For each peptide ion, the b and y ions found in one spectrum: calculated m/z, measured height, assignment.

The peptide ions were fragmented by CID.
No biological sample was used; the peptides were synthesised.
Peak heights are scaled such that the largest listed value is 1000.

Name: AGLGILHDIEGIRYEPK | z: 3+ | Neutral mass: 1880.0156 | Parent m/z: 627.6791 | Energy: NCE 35
#Product m/z,Int.,ion
242.150,10,b3
244.166,150,y2
299.171,30,b4
412.255,50,b5
431.743,80,y7^2
496.264,10,y8^2
525.340,30,b6
536.271,10,y4
552.806,60,y9^2
610.320,60,y10^2
662.398,20,b7
673.383,20,b13^2
678.849,370,y11^2
735.391,560,y12^2
754.915,50,b14^2
777.425,40,b8
791.933,110,y13^2
805.457,30,y6
819.436,1000,b15^2
820.444,510,y14^2
862.478,20,y7
867.962,40,b16^2
876.986,100,y15^2
890.509,10,b9
905.497,20,y16^2
1019.552,40,b10
1104.605,10,y9
//

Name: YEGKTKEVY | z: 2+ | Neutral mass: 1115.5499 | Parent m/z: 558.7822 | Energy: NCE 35
#Product m/z,Int.,ion
182.081,140,y1
281.150,100,y2
293.113,550,b2
350.135,50,b3
354.190,10,b6^2
410.192,60,y3
412.729,390,y7^2
418.711,40,b7^2
468.245,1000,b8^2
477.251,210,y8^2
478.230,50,b4
538.287,60,y4
579.277,50,b5
639.335,230,y5
707.372,80,b6
767.430,50,y6
824.451,910,y7
836.415,120,b7
935.483,290,b8
953.494,60,y8
//

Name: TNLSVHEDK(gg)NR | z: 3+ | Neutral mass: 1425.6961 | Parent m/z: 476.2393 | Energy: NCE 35
#Product m/z,Int.,ion
216.098,140,b2
329.182,30,b3
456.718,70,y6^2
506.252,280,y7^2
531.300,10,y3
549.768,290,y8^2
606.310,1000,y9^2
646.327,40,y4
663.331,70,y10^2
775.369,20,y5
//

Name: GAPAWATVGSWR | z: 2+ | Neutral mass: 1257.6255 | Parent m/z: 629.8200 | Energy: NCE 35
#Product m/z,Int.,ion
226.119,50,b3
297.156,50,b4
353.188,20,y6^2
361.198,80,y2
388.706,30,y7^2
448.230,210,y3
483.235,200,b5
505.252,250,y4
517.264,60,y9^2
554.272,160,b6
565.791,1000,y10^2
601.309,990,y11^2
604.320,90,y5
655.320,80,b7
705.368,160,y6
754.388,260,b8
776.405,240,y7
811.410,180,b9
898.442,50,b10
962.484,140,y8
1033.521,30,y9
1084.521,40,b11
1130.574,40,y10
//